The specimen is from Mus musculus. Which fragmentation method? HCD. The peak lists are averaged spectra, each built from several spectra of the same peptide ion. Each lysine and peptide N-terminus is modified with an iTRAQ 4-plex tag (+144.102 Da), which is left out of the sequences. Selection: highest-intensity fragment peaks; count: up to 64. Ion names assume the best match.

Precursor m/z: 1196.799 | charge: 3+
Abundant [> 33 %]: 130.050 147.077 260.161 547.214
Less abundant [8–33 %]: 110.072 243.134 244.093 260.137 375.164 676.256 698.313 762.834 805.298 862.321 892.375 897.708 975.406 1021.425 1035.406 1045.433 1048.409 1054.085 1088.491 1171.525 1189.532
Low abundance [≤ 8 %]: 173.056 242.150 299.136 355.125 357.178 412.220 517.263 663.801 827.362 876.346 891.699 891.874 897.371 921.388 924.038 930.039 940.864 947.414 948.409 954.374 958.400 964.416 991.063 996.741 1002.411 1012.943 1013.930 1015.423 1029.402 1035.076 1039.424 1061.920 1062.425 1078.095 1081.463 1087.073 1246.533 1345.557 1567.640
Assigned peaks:
imm. H: 110.07
y1-NH3: 130.05
y1: 147.08
internal DG: 173.06
y2-H2O: 242.15
y2-NH3: 243.13
internal QD: 244.09
b1: 260.14
y2: 260.16
internal DGAL: 357.18
b2: 375.16
b4: 547.21
b11++: 663.80
b5: 676.26
b12-H3PO4++: 698.31
b13-H3PO4++: 762.83
b6: 805.30
b14-H3PO4++: 827.36
b7: 862.32
b14++: 876.35
b15-H3PO4++: 891.87
b15-H3PO4++ iso1: 892.38
b15++: 940.86
a8: 947.41
b8: 975.41
b17-H3PO4++: 1012.94
y18++: 1048.41
b17++: 1061.92
b17++ iso1: 1062.43
b18-H3PO4++: 1081.46
b9: 1088.49
b10-H2O: 1171.53
b10: 1189.53
b21-H3PO4++: 1246.53
Candidate sequences:
1) DDGDEEGLLTHS(ph)EEELEHSQDT(ph)DAEDGALQ (70%)
2) DDGDEEGLLTHS(ph)EEELEHS(ph)QDTDAEDGALQ (25%)
These differ only in where the modification sits.
Taxon: Mus musculus